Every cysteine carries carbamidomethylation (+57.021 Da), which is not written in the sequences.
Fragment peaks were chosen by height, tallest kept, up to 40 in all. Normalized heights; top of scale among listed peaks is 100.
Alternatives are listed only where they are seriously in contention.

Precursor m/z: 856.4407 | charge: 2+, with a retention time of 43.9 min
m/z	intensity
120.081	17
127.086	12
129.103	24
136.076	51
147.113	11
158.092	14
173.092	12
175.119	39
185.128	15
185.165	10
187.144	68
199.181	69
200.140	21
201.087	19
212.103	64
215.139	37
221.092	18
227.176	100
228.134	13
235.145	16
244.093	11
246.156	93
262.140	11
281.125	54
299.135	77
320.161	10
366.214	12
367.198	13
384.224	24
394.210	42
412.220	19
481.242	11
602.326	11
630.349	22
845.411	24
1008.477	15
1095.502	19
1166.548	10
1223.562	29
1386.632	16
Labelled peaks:
m/z 175.119: y1+
m/z 246.156: y2+
m/z 602.326: y5+
m/z 845.411: y8+
m/z 1008.477: y9+
m/z 1095.502: y10+
m/z 1166.548: y11+
m/z 1223.562: y12+
m/z 1386.632: y13+
m/z 227.176: b2+
m/z 158.092: y1-NH3+
m/z 199.181: a2+
m/z 221.092: int. YG
m/z 244.093: int. QD
m/z 320.161: int. VYG
m/z 136.076: immonium Y
Shortlist: {"ILVYGASYGGELQDAR": "good"}
Formula: C76H118N20O25; Matched intensity: 46%; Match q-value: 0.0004; Order not fixed by the main ion series: G9-E11, L12-D14

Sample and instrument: The digestion used trypsin. MS2 fragmentation method: HCD.